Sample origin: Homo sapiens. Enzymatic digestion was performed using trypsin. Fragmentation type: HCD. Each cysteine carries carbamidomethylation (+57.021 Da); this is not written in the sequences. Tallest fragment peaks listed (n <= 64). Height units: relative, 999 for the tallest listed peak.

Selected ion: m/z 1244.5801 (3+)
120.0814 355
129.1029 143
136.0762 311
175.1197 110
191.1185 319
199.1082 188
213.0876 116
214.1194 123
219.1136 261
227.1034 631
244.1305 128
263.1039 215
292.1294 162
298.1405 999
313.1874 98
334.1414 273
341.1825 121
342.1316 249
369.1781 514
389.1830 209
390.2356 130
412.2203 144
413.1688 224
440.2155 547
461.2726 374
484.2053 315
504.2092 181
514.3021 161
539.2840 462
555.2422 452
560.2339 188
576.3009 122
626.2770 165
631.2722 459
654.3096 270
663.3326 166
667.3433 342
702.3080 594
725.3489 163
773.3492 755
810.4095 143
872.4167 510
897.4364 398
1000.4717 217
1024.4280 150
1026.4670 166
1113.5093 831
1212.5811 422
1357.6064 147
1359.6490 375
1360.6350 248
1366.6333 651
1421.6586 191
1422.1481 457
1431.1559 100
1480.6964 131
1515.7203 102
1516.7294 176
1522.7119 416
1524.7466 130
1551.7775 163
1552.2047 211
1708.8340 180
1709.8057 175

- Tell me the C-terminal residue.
  Lysine, i.e. K.

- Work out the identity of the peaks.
  m/z 390.2356: y3
m/z 461.2726: y4
m/z 576.3009: y5
m/z 663.3326: y6
m/z 810.4095: y7
m/z 897.4364: y8
m/z 1026.4670: y9
m/z 1113.5093: y10
m/z 1212.5811: y11
m/z 1359.6490: y12
m/z 1522.7119: y13
m/z 1708.8340: y15
m/z 1366.6333: y23^2
m/z 1515.7203: y26^2
m/z 219.1136: b2
m/z 334.1414: b3
m/z 560.2339: b5
m/z 631.2722: b6
m/z 702.3080: b7
m/z 773.3492: b8
m/z 872.4167: b9
m/z 1000.4717: b10
m/z 129.1029: y1-18
m/z 244.1305: y2-18
m/z 440.2155: y8-18^2
m/z 1357.6064: y23-18^2
m/z 1421.6586: y24-18^2
m/z 1422.1481: y24-17^2
m/z 191.1185: a2
m/z 199.1082: int PE-28
m/z 213.0876: int DP
m/z 214.1194: int AAA
m/z 227.1034: int PE
m/z 263.1039: int FD
m/z 292.1294: int YQ
m/z 298.1405: int PEA
m/z 313.1874: int AAAV
m/z 342.1316: int DPE
m/z 369.1781: int PEAA
m/z 389.1830: int QPY
m/z 413.1688: int DPEA
m/z 504.2092: int PYQD
m/z 539.2840: int PEAAAV
m/z 120.0814: Imm-F
m/z 136.0762: Imm-Y

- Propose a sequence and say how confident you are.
  1) AFDPEAAAVQPYQDQTYQSVYFVSESFSDAKDK (0.99)

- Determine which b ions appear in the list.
  b2, b3, b5, b6, b7, b8, b9 and b10.

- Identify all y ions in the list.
  y3, y4, y5, y6, y7, y8, y9, y10, y11, y12, y13, y15, y23 and y26.

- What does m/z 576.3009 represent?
  The ion y5 accounts for m/z 576.3009: the last 5 residues (DAKDK), charge 1+.